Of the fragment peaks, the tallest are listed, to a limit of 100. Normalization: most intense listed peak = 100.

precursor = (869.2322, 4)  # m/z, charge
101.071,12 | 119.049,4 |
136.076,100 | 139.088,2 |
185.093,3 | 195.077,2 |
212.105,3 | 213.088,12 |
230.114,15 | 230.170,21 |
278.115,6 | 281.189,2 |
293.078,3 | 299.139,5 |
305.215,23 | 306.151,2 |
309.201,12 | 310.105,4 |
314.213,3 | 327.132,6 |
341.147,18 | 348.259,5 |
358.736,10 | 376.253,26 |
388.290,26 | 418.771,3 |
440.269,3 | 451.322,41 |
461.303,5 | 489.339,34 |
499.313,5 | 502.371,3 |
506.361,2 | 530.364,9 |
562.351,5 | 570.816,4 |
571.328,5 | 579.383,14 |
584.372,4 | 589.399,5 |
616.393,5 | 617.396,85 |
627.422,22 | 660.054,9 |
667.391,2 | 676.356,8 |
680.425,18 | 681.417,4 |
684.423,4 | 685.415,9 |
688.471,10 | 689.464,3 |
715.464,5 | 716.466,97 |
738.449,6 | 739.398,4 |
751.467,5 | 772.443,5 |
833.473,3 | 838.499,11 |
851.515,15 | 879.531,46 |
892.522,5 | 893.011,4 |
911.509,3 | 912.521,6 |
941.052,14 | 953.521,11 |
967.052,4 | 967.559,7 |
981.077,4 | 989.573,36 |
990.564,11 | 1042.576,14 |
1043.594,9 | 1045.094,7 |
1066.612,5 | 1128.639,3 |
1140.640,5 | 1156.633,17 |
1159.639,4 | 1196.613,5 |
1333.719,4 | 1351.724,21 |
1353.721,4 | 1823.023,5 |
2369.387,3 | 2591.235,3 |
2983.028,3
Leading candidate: (tmtpro)-AIQVYYNPDQPPK(tmtpro)PGMIDSATQK(tmtpro)
Confidence: high
Competing matches: nothing close
Modifications: a TMTpro tag on the N-terminus, a TMTpro tag on K13 and a TMTpro tag on K23
Molecular formula: C138[13C]21H252N32[15N]6O45S
Calculated monoisotopic mass: 3472.8846 Da
Matched intensity: 74%
Cleavages seen: 17 of 22
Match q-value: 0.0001
From protein: Fibrinogen gamma chain (Fgg, Q8VCM7)
Protein positions: 88-110
Organism: Mus musculus
Precursor neutral mass: 3472.900 Da
Stretches of unproven order: Y6-N7, P8-Q10, P14-M16
Peak annotations:
101.071,imm. Q
136.076,imm. Y
185.093,int. PD-CO
212.105,int. NP
213.088,int. PD
230.114,int. TQ
278.115,int. YN
305.215,whole tag
327.132,int. NPD
341.147,int. PDQ
348.259,a1
376.253,b1
451.322,y1
489.339,b2
502.371,int. PK(tmtpro)-CO
530.364,int. PK(tmtpro)
562.351,y2-NH3
579.383,y2
589.399,a3
617.396,b3
627.422,int. PPK(tmtpro)
660.054,y13+++
680.425,y3
688.471,a4
716.466,b4
751.467,y4
838.499,y5
879.531,b5
892.522,y11++
941.052,y12++
953.521,y6
967.559,int. PDQPPK(tmtpro)
989.573,y13++
1045.094,y14-NH3++
1066.612,y7
1128.639,a7
1156.633,b7
1159.639,y16++
1333.719,y10-H2O
1351.724,y10
1353.721,b19-NH3++

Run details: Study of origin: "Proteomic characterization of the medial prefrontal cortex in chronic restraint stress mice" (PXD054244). Sample from Mus musculus. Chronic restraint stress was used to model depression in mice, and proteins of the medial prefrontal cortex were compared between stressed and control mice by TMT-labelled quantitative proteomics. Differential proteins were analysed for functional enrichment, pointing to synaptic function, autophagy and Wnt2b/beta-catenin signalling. Protein cleavage by trypsin. Spectra from Orbitrap Fusion Lumos.